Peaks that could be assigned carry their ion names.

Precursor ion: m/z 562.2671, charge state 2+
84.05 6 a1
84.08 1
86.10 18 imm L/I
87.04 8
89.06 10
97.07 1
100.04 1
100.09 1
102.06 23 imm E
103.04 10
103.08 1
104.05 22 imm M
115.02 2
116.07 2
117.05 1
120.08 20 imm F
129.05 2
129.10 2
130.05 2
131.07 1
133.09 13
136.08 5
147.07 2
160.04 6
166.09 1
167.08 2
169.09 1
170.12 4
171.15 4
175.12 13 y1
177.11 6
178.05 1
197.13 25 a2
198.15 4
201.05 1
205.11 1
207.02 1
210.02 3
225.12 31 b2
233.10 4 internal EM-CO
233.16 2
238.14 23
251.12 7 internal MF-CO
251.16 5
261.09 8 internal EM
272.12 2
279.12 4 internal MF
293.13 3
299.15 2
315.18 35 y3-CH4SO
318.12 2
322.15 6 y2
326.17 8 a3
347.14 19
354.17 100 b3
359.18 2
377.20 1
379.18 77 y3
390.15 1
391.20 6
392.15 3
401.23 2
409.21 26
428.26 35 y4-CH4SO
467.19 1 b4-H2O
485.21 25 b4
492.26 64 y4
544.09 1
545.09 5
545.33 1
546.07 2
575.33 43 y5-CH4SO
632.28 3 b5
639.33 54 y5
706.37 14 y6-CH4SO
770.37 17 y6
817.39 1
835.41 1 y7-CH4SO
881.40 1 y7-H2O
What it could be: {"[Gln->pyro-Glu]-QLEMFLGM[Oxidation]R": "firm, 99%"}
Modified residues: cyclisation to pyroglutamate on the N-terminus and oxidation on M8
Elemental formula: C49H78N12O14S2
Calculated mass: 1122.5202 Da
Mass error: -0.5 ppm
Intensity explained: 76%
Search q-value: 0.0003
Neutral mass: 1122.520 Da
Residues the ladder does not order: Q1-L2

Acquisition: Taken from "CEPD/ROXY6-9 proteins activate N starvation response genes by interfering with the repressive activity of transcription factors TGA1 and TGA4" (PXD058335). The specimen is from Arabidopsis thaliana. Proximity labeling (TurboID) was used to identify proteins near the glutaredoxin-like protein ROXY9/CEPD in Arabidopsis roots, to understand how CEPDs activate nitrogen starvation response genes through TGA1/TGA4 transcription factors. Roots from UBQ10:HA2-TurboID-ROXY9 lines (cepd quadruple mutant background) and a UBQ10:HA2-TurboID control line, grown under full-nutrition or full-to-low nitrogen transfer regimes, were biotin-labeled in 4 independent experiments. Conditions of this sample: strain: Col-0; material: root; treatment: biotin 150 µM, 1 h; extract: streptavidin pull-down of biotinylated proteins. The digestion used trypsin. Instrument of acquisition: Q Exactive HF. Where isotope peaks gave a fragment's charge, it was converted to its singly charged m/z.